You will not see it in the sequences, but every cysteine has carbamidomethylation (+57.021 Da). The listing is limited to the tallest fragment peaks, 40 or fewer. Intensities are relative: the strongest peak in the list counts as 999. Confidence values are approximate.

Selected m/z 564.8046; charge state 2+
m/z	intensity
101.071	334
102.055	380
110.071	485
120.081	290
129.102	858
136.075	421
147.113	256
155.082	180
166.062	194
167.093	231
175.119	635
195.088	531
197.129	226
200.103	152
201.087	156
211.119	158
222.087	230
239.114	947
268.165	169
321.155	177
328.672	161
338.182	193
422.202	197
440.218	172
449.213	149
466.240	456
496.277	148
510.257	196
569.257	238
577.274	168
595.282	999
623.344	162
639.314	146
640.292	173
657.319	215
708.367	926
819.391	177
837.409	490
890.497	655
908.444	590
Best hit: THPAVIDTFK - 0.90
Modified residues: none; Chemical formula: C52H81N13O15; Monoisotopic mass: 1127.5975 Da; Precursor mass error: -2.5 ppm; Share of listed intensity explained: 32%; Backbone bonds with an ion: 4 of 9; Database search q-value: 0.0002; Order not fixed by the main ion series: T1-H2, P3-V5, D7-F9
Peak labels: 110.071 -> H immonium, 120.081 -> F immonium, 129.102 -> y1-H2O, 147.113 -> y1, 211.119 -> a2, 239.114 -> b2, 268.165 -> int(PAV), 496.277 -> int(PAVID), 510.257 -> y4, 623.344 -> y5, 890.497 -> y8
Probable co-eluting peptide: QAKEEAQAEIEQYR [z=3] - 175.119 -> y1, 200.103 -> b2, 338.182 -> y2, 466.240 -> y3, 595.282 -> y4, 657.319 -> b6, 708.367 -> y5, 837.409 -> y6, 908.444 -> y7

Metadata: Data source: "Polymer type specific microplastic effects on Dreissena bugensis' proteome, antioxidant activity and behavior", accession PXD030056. This sample is of Dreissena rostriformis bugensis origin. Conditions of this sample: material: digestive gland. enzyme=trypsin. The data come from Q Exactive HF-X.